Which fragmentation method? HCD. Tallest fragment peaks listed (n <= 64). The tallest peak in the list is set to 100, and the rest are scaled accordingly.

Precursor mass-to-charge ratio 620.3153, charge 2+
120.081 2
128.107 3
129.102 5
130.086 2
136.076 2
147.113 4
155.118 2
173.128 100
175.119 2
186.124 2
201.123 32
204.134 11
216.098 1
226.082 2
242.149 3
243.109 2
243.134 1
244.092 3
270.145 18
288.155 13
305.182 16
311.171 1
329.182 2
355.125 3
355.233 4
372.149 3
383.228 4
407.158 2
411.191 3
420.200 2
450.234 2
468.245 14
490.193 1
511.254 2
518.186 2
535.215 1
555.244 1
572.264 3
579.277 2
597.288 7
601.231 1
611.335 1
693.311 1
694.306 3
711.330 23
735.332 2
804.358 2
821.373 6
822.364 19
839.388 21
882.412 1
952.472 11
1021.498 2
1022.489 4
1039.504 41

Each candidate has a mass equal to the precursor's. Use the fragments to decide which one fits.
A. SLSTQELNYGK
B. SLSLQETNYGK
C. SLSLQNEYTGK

Choose C, SLSLQNEYTGK. How many b and y ions does each candidate match? 6 for A, 9 for B and 12 for C.

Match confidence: 0.99
Peak annotations: 147.113 -> y1, 204.134 -> y2, 305.182 -> y3, 468.245 -> y4, 597.288 -> y5, 711.330 -> y6, 839.388 -> y7, 420.200 -> y7(2+), 952.472 -> y8, 1039.504 -> y9, 201.123 -> b2, 288.155 -> b3, 129.102 -> y1-18, 130.086 -> y1-17, 186.124 -> y2-18, 450.234 -> y4-18, 579.277 -> y5-18, 694.306 -> y6-17, 821.373 -> y7-18, 822.364 -> y7-17, 411.191 -> y7-18(2+), 1021.498 -> y9-18, 511.254 -> y9-18(2+), 270.145 -> b3-18, 383.228 -> b4-18, 173.128 -> a2, 216.098 -> internal-NE-28, 226.082 -> internal-NE-18, 242.149 -> internal-LQ, 243.109 -> internal-QN, 244.092 -> internal-NE, 311.171 -> internal-SLQ-18, 329.182 -> internal-SLQ, 372.149 -> internal-QNE, 407.158 -> internal-NEY, 535.215 -> internal-QNEY, 136.076 -> Y immonium